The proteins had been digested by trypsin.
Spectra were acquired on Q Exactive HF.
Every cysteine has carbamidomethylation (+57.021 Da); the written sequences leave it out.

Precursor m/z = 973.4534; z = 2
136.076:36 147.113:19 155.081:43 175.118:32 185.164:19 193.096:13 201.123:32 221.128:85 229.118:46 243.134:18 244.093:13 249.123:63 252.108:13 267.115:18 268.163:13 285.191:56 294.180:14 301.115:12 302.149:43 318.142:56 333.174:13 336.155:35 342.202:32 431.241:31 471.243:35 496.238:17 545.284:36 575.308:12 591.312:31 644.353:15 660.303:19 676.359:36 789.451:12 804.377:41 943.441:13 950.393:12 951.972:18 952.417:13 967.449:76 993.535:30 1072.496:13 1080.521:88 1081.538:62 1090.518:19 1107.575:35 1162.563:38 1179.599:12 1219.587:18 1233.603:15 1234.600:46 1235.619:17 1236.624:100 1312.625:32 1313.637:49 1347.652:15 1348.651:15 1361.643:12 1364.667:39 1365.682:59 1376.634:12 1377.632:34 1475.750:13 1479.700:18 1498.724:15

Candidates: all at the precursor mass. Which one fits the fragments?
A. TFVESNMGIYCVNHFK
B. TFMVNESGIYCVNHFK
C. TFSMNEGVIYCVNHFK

Select C (TFSMNEGVIYCVNHFK). Matched fragment ions of the b and y series: 9 for A, 9 for B and 14 for C.

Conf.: very high
Peak labels: 147.113 y1, 294.180 y2, 431.241 y3, 545.284 y4, 644.353 y5, 804.377 y6, 967.449 y7, 1080.521 y8, 1179.599 y9, 1236.624 y10, 1365.682 y11, 1479.700 y12, 249.123 b2, 336.155 b3, 1162.563 y9-NH3, 1219.587 y10-NH3, 1347.652 y11-H2O, 1348.651 y11-NH3, 318.142 b3-H2O, 221.128 a2, 244.093 int NE, 252.108 int NH, 301.115 int NEG, 136.076 imm. Y